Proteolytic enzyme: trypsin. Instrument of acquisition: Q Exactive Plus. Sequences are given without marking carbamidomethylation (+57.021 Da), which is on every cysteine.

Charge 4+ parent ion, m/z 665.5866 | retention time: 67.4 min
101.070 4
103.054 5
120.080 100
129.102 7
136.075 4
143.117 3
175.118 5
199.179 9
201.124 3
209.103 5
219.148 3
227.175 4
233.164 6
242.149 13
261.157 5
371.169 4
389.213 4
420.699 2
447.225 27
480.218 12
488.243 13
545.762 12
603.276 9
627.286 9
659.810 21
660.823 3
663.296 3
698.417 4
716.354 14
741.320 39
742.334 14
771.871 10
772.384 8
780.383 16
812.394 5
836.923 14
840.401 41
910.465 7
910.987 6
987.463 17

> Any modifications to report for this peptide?
None.

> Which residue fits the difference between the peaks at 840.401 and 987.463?
The spacing comes out at 147.062. That corresponds to phenylalanine (F), residue mass 147.068.

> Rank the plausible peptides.
AHGDVFNVFLQILDDGRVTDSQGR [99%]

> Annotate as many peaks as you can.
101.070 → Q immonium
120.080 → F immonium
175.118 → y1
199.179 → internal-IL-CO
201.124 → internal-VT
209.103 → b2
227.175 → internal-IL
233.164 → internal-FL-CO
242.149 → internal-LQ
261.157 → internal-FL
371.169 → b7 2+
389.213 → internal-FLQ
420.699 → b8 2+
447.225 → y4
480.218 → b5
488.243 → y9 2+
545.762 → y10 2+
603.276 → y11 2+
627.286 → b6
659.810 → y12 2+
663.296 → y6
716.354 → y13 2+
741.320 → b7
771.871 → y14-NH3 2+
780.383 → y14 2+
812.394 → a8
836.923 → y15 2+
840.401 → b8
910.465 → y16 2+
987.463 → b9

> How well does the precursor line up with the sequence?
From the calculated m/z, 665.5860, an error of +0.9 ppm follows.

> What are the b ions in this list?
b2, b5, b6, b7, b8 and b9.